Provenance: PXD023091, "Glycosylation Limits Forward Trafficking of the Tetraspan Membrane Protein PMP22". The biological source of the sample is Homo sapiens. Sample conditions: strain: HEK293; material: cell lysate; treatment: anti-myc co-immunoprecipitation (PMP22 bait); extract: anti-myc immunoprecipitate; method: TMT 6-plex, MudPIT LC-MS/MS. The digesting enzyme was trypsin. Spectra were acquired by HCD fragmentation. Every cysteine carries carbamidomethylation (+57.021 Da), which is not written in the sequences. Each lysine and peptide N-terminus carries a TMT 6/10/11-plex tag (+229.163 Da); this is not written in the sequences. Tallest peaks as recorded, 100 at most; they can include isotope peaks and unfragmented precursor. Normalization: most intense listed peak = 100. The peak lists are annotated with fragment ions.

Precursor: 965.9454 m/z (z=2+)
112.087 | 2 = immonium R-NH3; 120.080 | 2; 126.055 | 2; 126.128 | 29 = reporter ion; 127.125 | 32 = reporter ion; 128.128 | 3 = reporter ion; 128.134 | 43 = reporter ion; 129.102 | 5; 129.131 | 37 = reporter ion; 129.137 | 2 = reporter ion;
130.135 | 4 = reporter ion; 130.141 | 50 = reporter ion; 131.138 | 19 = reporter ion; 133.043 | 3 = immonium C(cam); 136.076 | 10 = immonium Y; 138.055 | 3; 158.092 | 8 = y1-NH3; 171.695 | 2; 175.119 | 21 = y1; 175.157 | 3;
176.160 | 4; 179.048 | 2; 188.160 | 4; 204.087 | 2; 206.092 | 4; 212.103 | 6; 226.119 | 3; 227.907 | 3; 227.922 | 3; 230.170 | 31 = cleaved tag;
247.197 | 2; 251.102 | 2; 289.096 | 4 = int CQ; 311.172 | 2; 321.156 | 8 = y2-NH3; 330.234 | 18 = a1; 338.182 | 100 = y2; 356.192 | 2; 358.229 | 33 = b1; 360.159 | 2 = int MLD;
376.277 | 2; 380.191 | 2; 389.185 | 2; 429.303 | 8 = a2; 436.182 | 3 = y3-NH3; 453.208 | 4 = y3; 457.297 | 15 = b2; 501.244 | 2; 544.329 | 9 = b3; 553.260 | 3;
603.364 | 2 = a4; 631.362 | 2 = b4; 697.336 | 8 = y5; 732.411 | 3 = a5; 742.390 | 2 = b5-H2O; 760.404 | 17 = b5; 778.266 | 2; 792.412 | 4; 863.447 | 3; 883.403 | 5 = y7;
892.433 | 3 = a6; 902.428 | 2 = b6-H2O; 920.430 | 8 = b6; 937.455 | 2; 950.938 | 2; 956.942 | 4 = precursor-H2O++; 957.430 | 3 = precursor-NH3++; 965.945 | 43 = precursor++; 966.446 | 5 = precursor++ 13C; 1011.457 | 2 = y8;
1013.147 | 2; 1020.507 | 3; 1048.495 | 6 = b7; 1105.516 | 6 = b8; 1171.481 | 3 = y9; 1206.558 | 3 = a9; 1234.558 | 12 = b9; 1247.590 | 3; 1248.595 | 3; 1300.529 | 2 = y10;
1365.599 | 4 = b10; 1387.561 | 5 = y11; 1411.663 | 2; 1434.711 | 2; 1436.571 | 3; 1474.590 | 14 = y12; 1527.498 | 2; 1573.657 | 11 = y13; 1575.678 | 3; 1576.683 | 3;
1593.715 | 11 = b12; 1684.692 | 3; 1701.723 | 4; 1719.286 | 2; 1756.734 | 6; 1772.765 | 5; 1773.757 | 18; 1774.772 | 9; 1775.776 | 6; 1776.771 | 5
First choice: QVSSECQGEMLDYR [very high, 99%]
PTMs: only the fixed ones
Formula: C76[13C]4H128N21[15N]O29S2
Calculated mass: 1929.8764 Da
Error: -0.1 ppm
Intensity explained: 81%
Backbone bonds with an ion: 13 of 13
Source protein: Golgi apparatus protein 1 (GLG1, Q92896)
Location: 414-427